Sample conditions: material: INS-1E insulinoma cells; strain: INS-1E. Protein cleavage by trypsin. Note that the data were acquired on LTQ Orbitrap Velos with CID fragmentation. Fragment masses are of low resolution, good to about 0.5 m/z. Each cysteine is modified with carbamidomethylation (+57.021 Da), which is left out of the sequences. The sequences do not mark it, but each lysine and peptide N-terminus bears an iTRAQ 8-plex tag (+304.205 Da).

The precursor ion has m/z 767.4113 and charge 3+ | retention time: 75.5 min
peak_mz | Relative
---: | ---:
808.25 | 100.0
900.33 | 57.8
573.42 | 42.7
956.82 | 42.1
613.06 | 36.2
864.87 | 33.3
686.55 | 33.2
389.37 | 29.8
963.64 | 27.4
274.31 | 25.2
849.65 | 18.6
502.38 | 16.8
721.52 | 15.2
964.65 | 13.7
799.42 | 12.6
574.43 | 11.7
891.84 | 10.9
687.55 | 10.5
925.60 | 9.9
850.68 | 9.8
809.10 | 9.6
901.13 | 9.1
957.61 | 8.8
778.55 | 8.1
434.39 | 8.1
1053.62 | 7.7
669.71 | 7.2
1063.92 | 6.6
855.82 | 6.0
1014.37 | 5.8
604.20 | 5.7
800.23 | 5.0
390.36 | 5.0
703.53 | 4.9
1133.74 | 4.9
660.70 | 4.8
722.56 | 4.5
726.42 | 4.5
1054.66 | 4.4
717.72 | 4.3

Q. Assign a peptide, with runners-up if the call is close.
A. ETSVGFQNGLNYIAIDVR (high, 99%)

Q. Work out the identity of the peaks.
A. y2 274.31, y3 389.37, y4 502.38, y5 573.42, y6 686.55, y7 849.65, y8 963.64, y10 1133.74, b1 434.39, b4 721.52, b5 778.55, b6 925.60, b7 1053.62, b9++ 613.06, b10++ 669.71, b11++ 726.42, b12++ 808.25, b13++ 864.87, b14++ 900.33, b15++ 956.82, b16++ 1014.37, b17++ 1063.92, b4-H2O 703.53, b10-H2O++ 660.70, b11-H2O++ 717.72, y3 isotope 390.36, y5 isotope 574.43, y6 isotope 687.55, b4 isotope 722.56, y7 isotope 850.68, y8 isotope 964.65

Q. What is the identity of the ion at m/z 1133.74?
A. m/z 1133.74 = y10; the last 10 residues (GLNYIAIDVR), charge 1+.